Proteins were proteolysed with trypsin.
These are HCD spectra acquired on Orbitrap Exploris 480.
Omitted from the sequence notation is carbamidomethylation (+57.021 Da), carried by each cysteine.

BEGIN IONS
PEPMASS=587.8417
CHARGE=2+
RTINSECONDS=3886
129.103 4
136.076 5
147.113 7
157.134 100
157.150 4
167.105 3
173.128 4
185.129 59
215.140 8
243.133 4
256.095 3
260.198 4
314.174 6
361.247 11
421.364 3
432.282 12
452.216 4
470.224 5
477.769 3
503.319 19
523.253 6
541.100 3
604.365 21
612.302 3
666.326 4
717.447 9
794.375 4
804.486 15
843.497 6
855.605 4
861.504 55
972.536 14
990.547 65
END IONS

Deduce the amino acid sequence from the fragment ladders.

Given a precursor m/z of 587.8417 and a charge of 2+, the neutral mass equals 1173.669 Da.

With water plus a proton (19.018) as the starting point, the y ladder from the C-terminus reads:
y1 147.113: +128.095 = K
y2 260.198: +113.085 = L/I
y3 361.247: +101.049 = T
y4 432.282: +71.035 = A
y5 503.319: +71.037 = A
y6 604.365: +101.046 = T
y7 717.447: +113.082 = L/I
y8 804.486: +87.039 = S
y9 861.504: +57.018 = G
y10 990.547: +129.043 = E
Last y -> MH+ (whole peptide): 184.13 = a gap that may be A + L/I (this step gives no order)

Here is the b series, read from the N-terminus and starting from a proton (1.007):
b2 185.129: +184.122 = a gap that may be A + L/I (this step gives no order)
b3 314.174: +129.045 = E

That gives [gap 184.122]EGSLTAATLK; these steps do not settle the rest. Read L as L or I.

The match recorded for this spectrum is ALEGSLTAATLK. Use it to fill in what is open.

AL weighs 184.121, for the gap of 184.122.
The whole peptide comes to 1173.661 Da, against 1173.669 measured.

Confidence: probable
Matched peaks: 157.13 [a2], 990.55 [y10], 185.13 [b2], 861.50 [y9], 604.37 [y6], 503.32 [y5], 804.49 [y8], 972.54 [y10-H2O], 432.28 [y4], 361.25 [y3], 717.45 [y7], 215.14 [int(LT)], 147.11 [y1], 843.50 [y9-H2O], 314.17 [b3], 243.13 [int(LE)], 260.20 [y2], 129.10 [y1-H2O]